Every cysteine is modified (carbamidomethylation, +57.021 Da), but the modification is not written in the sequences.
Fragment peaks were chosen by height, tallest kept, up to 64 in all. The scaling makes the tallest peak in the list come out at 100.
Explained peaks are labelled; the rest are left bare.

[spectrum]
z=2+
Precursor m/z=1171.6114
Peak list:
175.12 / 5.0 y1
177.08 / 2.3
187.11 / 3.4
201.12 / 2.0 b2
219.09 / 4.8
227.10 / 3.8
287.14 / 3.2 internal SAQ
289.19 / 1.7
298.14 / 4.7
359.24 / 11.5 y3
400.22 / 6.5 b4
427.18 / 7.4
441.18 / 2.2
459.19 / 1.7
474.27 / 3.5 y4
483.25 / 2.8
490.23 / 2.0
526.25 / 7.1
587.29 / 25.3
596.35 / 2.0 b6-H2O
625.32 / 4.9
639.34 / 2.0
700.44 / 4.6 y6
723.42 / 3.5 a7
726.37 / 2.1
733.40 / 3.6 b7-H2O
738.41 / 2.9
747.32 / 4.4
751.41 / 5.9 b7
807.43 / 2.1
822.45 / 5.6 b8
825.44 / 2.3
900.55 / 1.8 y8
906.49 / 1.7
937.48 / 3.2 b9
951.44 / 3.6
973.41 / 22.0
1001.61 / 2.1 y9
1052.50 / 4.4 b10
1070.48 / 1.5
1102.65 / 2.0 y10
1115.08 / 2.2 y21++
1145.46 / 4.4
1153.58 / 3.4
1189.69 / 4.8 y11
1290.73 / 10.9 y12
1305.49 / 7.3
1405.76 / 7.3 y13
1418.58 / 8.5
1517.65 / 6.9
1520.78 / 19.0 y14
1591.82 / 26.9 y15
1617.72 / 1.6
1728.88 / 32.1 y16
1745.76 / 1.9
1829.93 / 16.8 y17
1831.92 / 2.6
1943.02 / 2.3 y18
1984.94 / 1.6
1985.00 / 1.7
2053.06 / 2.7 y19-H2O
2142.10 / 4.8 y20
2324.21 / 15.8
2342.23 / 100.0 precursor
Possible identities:
1. ISAQLTHADDTSTTTVLLDALR | near certain, 99%
Modifications: none; Chemical formula: C99H168N28O37; Precursor error: -1.8 ppm; Cleavages seen: 17 of 21; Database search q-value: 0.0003; Organism: Streptomyces rimosus

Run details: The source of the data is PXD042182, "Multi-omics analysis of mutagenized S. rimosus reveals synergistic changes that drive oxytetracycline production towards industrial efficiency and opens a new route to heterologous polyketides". Sampled organism(s): Streptomyces rimosus subsp. rimosus. For digestion, trypsin was used. Source instrument: Q Exactive HF. The software merged each recognised isotope cluster into one peak at charge 1.